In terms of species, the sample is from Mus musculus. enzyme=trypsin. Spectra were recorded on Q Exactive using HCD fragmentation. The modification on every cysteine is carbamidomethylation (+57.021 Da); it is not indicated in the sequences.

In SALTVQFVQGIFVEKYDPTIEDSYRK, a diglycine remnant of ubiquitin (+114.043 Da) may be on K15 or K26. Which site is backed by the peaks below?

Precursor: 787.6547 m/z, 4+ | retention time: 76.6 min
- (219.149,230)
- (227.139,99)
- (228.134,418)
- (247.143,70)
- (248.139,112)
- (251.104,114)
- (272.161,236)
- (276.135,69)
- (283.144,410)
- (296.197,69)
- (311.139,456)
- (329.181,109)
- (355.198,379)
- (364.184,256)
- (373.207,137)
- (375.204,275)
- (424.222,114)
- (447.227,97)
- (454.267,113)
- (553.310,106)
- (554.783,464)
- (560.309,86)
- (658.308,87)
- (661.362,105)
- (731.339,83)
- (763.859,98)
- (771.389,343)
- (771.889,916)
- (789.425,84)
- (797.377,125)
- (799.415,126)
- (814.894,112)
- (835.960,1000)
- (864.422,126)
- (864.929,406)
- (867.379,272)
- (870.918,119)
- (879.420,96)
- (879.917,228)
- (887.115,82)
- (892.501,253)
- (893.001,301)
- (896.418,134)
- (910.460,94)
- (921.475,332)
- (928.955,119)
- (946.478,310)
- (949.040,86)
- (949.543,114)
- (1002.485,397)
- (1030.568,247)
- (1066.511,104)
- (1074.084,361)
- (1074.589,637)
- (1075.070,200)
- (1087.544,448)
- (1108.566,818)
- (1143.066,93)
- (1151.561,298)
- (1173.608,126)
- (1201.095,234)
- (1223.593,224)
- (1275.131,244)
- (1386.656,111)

K15 bears the modification, and the peptide is SALTVQFVQGIFVEK[GG]YDPTIEDSYRK. It is K15, and not K26, that fits y9(2+) at 554.783, y9 at 1108.566 and y10 at 1223.593.

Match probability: 99%
Fragment matches: 1108.566 (y9) | 554.783 (y9(2+)) | 1087.544 (y17(2+)) | 1002.485 (y15(2+)) | 355.198 (b4-18) | 1151.561 (y18(2+)) | 375.204 (internal VQF) | 272.161 (b3) | 1201.095 (y19(2+)) | 1223.593 (y10) | 373.207 (b4) | 797.377 (y6) | 928.955 (y14(2+)) | 870.918 (y13-17(2+)) | 454.267 (b5-18) | 814.894 (y12(2+)) | 1386.656 (y11) | 329.181 (internal TVQ) | 553.310 (y4) | 447.227 (y7-17(2+)) | 879.420 (y13(2+)) | 910.460 (y7) | 1143.066 (y18-17(2+))